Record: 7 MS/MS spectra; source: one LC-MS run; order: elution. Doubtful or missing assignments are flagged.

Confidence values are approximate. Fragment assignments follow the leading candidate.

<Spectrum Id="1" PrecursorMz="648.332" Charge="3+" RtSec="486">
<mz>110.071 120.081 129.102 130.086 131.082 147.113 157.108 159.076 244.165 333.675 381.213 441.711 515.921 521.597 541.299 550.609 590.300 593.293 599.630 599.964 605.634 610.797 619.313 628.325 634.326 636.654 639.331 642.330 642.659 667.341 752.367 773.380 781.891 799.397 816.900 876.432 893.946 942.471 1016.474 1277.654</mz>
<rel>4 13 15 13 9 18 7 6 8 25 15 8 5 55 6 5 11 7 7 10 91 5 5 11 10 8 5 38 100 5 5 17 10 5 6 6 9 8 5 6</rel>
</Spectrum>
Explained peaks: 147.11 is y1 +K, 381.21 is y3 +SF, 593.29 is y5 +PD, 1277.65 is y11, 639.33 is y11++, 550.61 is y14+++ +TRD, 893.95 is y15++ +H, 333.68 is b5++, 441.71 is b7++ +SE, 619.31 is b10++ +AQR, 781.89 is b13++ +LPD, 129.10 is y1-H2O, 130.09 is y1-NH3, 610.80 is b10-NH3++, 667.34 is b11-NH3++, 773.38 is b13-NH3++, 816.90 is b14-NH3++, 642.33 is p-H2O+++, 642.66 is p-NH3+++, 110.07 is immonium H, 120.08 is immonium F
Putative peptide: RHTRDSEAQRLPDSFK [0.90]
PTMs: none; Protein match: Stomatin (STOM, P27105)

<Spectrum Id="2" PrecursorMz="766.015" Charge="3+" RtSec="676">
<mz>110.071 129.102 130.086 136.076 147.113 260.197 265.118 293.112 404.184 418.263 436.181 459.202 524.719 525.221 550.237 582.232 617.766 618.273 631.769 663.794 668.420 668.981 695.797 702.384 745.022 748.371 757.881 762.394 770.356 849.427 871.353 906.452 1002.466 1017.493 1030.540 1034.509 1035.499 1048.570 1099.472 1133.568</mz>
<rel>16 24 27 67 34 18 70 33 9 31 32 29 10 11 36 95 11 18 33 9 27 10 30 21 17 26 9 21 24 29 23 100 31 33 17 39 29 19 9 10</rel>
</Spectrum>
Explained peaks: 147.11 is y1 +K, 260.20 is y2 +I, 418.26 is y4 +SA, 762.39 is y7 +TQD, 849.43 is y8 +S, 906.45 is y9 +G, 1034.51 is y10 +Q, 1133.57 is y11 +V, 1002.47 is y18++, 293.11 is b2 +YE, 770.36 is b6, 459.20 is b7++ +M(+15.99), 524.72 is b8++ +M, 582.23 is b9++ +D, 631.77 is b10++ +V, 695.80 is b11++ +Q, 129.10 is y1-H2O, 130.09 is y1-NH3, 1017.49 is y10-NH3, 265.12 is a2, 110.07 is immonium H, 136.08 is immonium Y, 525.22 is b8++ 13C
Putative peptide: YEPRSHM(+15.99)MDVQGSTQDSAIK [0.85]; else YEPRSHMM(+15.99)DVQGSTQDSAIK [0.10]
Same sequence; the site is what is uncertain.
PTMs: oxidation on M7; Protein match: Protein disulfide-isomerase A4 (PDIA4, P13667)

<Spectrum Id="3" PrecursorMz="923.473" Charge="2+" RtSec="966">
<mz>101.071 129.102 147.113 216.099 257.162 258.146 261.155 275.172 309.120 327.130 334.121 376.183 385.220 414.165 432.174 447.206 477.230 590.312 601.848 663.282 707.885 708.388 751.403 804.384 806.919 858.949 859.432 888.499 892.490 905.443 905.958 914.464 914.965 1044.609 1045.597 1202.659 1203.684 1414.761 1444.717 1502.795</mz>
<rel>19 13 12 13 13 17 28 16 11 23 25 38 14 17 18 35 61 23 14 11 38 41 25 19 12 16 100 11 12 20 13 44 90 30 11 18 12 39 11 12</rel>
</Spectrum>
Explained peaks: 147.11 is y1 +K, 275.17 is y2 +Q, 601.85 is y10++, 1414.76 is y12 +PD, 707.89 is y12++, 751.40 is y13++ +S, 858.95 is y15++ +SQ, 432.17 is b4, 129.10 is y1-H2O, 257.16 is y2-H2O, 258.15 is y2-NH3, 385.22 is y3-H2O, 806.92 is y14-NH3++, 327.13 is b3-H2O, 414.17 is b4-H2O, 914.46 is p-H2O++, 914.97 is p-NH3++, 101.07 is immonium Q, 708.39 is y12++ 13C
Putative peptide: ESQSPDTTIQRTVQQK [0.90]
PTMs: none; Protein match: Transportin-1 (TNPO1, Q92973)

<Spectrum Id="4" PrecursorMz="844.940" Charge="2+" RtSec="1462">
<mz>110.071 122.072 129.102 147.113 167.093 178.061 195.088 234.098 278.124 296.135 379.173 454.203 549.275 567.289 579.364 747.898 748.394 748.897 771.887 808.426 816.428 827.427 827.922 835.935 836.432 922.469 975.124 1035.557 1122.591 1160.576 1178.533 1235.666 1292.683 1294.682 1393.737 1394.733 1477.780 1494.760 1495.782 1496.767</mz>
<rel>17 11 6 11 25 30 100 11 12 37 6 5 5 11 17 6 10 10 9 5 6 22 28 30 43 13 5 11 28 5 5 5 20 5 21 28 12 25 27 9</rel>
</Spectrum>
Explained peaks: 147.11 is y1 +K, 579.36 is y4 +RLY, 808.43 is y6 +ND, 922.47 is y7 +N, 1035.56 is y8 +L, 1122.59 is y9 +S, 1235.67 is y10 +L, 1292.68 is y11 +G, 1393.74 is y12 +T, 747.90 is y13++ +T, 816.43 is y14++ +H, 195.09 is b2 +GH, 296.14 is b3 +T, 454.20 is b5 +TG, 567.29 is b6 +L, 771.89 is b14++, 129.10 is y1-H2O, 278.12 is b3-H2O, 379.17 is b4-H2O, 549.28 is b6-H2O, 167.09 is a2, 835.94 is p-H2O++, 836.43 is p-NH3++, 110.07 is immonium H, 748.39 is y13++ 13C, 748.90 is y13++ 13C2, 1394.73 is y12 13C
Putative peptide: GHTTGLSLNNDRLYK [0.99]
PTMs: none; Protein match: Microsomal triglyceride transfer protein large subunit (MTTP, P55157)

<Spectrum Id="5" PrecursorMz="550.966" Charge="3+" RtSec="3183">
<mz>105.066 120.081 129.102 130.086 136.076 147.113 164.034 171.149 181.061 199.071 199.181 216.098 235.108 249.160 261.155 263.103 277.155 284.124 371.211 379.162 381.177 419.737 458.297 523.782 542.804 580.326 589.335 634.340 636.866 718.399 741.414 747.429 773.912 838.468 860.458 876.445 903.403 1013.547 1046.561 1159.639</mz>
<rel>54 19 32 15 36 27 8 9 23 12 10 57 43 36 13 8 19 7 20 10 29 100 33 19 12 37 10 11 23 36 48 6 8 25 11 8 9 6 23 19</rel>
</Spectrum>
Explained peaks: 147.11 is y1 +K, 261.16 is y2 +N, 860.46 is y7, 1046.56 is y9 +SV, 523.78 is y9++, 1159.64 is y10 +L, 580.33 is y10++, 636.87 is y11++ +I, 718.40 is y12++ +Y, 216.10 is b2 +SQ, 379.16 is b3 +Y, 129.10 is y1-H2O, 130.09 is y1-NH3, 773.91 is y13-NH3++, 199.07 is b2-NH3, 136.08 is immonium Y
Putative peptide: SQYILSVSRENLNK [0.99]
PTMs: none; Protein match: Kynurenine 3-monooxygenase (KMO, O15229)

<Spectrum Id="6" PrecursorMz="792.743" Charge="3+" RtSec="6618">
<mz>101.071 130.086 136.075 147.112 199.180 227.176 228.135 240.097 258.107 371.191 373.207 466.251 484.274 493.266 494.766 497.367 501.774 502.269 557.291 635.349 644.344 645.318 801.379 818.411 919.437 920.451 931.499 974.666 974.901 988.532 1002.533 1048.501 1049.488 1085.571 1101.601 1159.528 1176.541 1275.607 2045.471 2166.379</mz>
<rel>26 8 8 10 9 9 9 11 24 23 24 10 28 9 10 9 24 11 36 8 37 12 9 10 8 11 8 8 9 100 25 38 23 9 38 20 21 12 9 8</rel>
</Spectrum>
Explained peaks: 147.11 is y1 +K, 373.21 is y3 +PE, 557.29 is y5 +PS, 919.44 is y8 +QFS, 1048.50 is y9 +E, 1176.54 is y10 +Q, 1275.61 is y11 +V, 228.14 is b2 +QV, 818.41 is b7, 931.50 is b8 +I, 466.25 is b8++, 1002.53 is b9 +A, 501.77 is b9++, 1101.60 is b10 +V, 130.09 is y1-NH3, 1159.53 is y10-NH3, 801.38 is b7-NH3, 493.27 is b9-NH3++, 101.07 is a1, 240.10 is internal-QE-H2O, 258.11 is internal-QE
Putative peptide: QVIHPN(+0.98)QIAVVQEQFSPSPEK [0.55]; else QVIHPNQ(+0.98)IAVVQEQFSPSPEK [0.35]
Same sequence; the site is what is uncertain.
Protein match: Citramalyl-CoA lyase, mitochondrial (CLYBL, Q8N0X4)

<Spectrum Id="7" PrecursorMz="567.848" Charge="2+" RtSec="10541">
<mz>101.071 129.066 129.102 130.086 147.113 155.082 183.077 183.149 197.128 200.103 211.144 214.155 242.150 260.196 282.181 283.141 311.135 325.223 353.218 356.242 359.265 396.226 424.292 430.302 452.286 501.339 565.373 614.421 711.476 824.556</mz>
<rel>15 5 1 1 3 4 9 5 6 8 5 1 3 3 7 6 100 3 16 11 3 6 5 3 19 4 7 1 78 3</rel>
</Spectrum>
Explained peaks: 147.11 is y1 +K, 260.20 is y2 +I, 359.27 is y3 +V, 430.30 is y4 +A, 501.34 is y5 +A, 614.42 is y6 +L, 711.48 is y7 +P, 356.24 is y7++, 824.56 is y8 +I, 183.08 is b2 +(-17.03)-QA, 311.14 is b3 +Q, 129.10 is y1-H2O, 130.09 is y1-NH3, 155.08 is a2, 283.14 is a3, 183.15 is internal-IP-CO, 200.10 is internal-AQ, 211.14 is internal-IP, 214.16 is internal-QI-CO, 242.15 is internal-QI, 282.18 is internal-PLA, 353.22 is internal-PLAA, 452.29 is internal-QIPL, 565.37 is internal-PLAAVI, 101.07 is immonium Q
Putative peptide: (-17.03)-QAQIPLAAVIK [0.99]
PTMs: cyclisation to pyroglutamate on the N-terminus; Protein match: Protein transport protein Sec24D (SEC24D, O94855)

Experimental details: The sample analysed here came from Homo sapiens. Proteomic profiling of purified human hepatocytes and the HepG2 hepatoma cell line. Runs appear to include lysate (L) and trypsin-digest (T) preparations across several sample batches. The sample: method: Q Exactive, LC-MS/MS. The peptides result from digestion with trypsin. Fragmentation was done with HCD.